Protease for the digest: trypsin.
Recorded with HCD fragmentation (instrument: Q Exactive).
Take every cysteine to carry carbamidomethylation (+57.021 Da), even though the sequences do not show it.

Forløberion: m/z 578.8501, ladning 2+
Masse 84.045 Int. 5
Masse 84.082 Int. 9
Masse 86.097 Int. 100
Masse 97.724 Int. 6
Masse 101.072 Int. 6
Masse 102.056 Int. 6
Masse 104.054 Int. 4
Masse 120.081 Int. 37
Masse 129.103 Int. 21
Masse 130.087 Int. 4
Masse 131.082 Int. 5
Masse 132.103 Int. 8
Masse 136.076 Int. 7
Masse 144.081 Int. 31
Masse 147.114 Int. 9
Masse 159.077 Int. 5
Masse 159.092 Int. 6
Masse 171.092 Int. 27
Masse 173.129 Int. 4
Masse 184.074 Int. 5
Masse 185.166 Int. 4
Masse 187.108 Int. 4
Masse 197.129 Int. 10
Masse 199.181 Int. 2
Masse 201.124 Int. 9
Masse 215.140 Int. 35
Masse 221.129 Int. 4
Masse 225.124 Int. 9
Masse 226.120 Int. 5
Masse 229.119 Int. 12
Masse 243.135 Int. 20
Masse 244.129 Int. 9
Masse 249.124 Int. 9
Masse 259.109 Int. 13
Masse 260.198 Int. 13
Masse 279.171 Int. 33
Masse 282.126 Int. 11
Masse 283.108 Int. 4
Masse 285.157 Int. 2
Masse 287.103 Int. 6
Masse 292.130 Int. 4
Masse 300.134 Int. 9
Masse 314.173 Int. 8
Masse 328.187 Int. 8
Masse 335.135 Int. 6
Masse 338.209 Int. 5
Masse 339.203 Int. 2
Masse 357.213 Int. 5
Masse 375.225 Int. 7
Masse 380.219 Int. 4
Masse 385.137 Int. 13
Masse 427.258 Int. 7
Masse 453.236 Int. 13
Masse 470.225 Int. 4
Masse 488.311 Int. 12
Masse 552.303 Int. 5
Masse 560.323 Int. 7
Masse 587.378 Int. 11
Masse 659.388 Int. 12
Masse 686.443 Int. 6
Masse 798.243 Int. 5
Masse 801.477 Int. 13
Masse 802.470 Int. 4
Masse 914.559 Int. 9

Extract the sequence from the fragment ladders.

Precursor m/z = 578.8501, charge = 2+, neutral mass = 1155.686 Da.

y ladder (C-terminus first), start = water + proton (19.018):
y1 132.103: +113.085 = L/I
y2 260.198: +128.095 = K
y3 375.225: +115.027 = D
y4 488.311: +113.086 = L/I
y5 587.378: +99.067 = V
y6 686.443: +99.065 = V
y7 801.477: +115.034 = D
y8 914.559: +113.082 = L/I
Delta (MH+ - last y): 242.13 = perhaps E + L/I, or K + N (order unknown)

Putting the steps together: (242.13 Da)LDVVLDKL. This is not a full sequence. L = Leu or Ile.

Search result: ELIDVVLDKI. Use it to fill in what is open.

242.13 Da is EL, whose residues add up to 242.127.
Peptide mass: 1155.675 Da (calculated).

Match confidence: very high
Interpreted peaks: {"imm. L/I": 86.10, "a(2)": 215.14, "b(2)": 243.14, "y(2)": 260.20, "b(4)-H2O": 453.24, "y(7)": 801.48, "y(4)": 488.31, "y(5)": 587.38, "y(8)": 914.56, "imm. K-NH3": 84.08, "b(2)-H2O": 225.12, "DVV internal": 314.17, "y(1)": 132.10, "IDV internal": 328.19, "y(3)": 375.23, "IDVV internal": 427.26, "y(6)": 686.44, "a(1)": 102.06, "b(5)-H2O": 552.30, "y(3)-H2O": 357.21, "imm. E-H2O": 84.05, "b(3)-H2O": 338.21}